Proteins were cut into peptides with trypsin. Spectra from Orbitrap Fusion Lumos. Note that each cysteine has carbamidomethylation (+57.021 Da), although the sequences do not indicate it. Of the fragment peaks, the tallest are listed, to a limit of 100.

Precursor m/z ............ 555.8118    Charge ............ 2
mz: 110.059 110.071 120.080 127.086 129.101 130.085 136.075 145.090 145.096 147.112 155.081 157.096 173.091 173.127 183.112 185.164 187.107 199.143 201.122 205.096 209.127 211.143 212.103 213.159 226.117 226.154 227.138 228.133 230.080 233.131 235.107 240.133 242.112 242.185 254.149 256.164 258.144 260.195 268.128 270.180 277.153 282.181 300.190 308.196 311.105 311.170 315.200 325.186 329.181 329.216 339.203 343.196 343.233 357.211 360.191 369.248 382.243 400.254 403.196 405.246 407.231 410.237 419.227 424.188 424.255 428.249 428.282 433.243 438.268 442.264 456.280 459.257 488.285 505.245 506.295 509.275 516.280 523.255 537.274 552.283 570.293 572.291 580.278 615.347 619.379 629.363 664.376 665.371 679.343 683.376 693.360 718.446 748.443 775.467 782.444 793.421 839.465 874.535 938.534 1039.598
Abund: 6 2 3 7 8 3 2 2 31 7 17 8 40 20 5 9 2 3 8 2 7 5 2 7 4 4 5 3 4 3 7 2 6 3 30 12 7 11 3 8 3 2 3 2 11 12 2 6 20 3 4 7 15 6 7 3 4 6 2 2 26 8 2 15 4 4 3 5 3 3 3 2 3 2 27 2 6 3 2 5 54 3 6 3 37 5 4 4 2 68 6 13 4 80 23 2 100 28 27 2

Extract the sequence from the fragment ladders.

The neutral mass is 1109.609 Da for the 2+ precursor at m/z 555.8118.

The y series goes from the C-terminus, and its starting value is water plus a proton (19.018):
y1 147.112: +128.094 = K
y2 260.195: +113.083 = L/I
y3 407.231: +147.036 = M(+15.99)
y4 570.293: +163.062 = Y
y5 683.376: +113.083 = L/I
y6 782.444: +99.068 = V
y7 839.465: +57.021 = G
y8 938.534: +99.069 = V
What remains between the final y ion and the whole peptide (MH+)? 172.08 = a gap that fits A + T (order open)

The b series goes from the N-terminus, and its starting value is a proton (1.007):
b2 173.091: +172.084 = a gap that fits A + T (order open)
b(n) 329.181: +156.090 = a gap that fits R, or G + V (order open)
b(n) 428.249: +99.068 = V

What the steps support is [172.084 Da]VGVLYM[Oxidation]LK; they leave the rest open. Each L may be isoleucine.

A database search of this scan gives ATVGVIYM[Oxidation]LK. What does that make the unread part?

The gap of 172.084 is AT, calculated 172.085.
The whole peptide comes to 1109.615 Da, against 1109.609 measured.

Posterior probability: 0.99
Assignments: 129.101 [y1-H2O]; 130.085 [y1-NH3]; 136.075 [Y immonium]; 145.096 [a2]; 147.112 [y1]; 155.081 [b2-H2O]; 157.096 [internal VG]; 173.091 [b2]; 173.127 [internal TV-CO]; 183.112 [internal TV-H2O]; 185.164 [internal VI-CO]; 201.122 [internal TV]; 213.159 [internal VI]; 240.133 [internal TVG-H2O]; 242.185 [y2-H2O]; 254.149 [b3-H2O]; 256.164 [internal VGV]; 258.144 [internal TVG]; 260.195 [y2]; 270.180 [internal GVI]; 277.153 [internal IY]; 311.105 [internal YM[Oxidation]]; 311.170 [b4-H2O]; 329.181 [b4]; 343.233 [y3-CH4SO]; 357.211 [internal TVGV]; 369.248 [internal VGVI]; 400.254 [a5]; 407.231 [y3]; 410.237 [b5-H2O]; 424.188 [internal IYM[Oxidation]]; 428.249 [b5]; 433.243 [internal GVIY]; 506.295 [y4-CH4SO]; 523.255 [internal VIYM[Oxidation]]; 537.274 [internal IYM[Oxidation]L]; 552.283 [y4-H2O]; 570.293 [y4]; 619.379 [y5-CH4SO]; 683.376 [y5]; 718.446 [y6-CH4SO]; 775.467 [y7-CH4SO]; 782.444 [y6]; 839.465 [y7]; 874.535 [y8-CH4SO]; 938.534 [y8]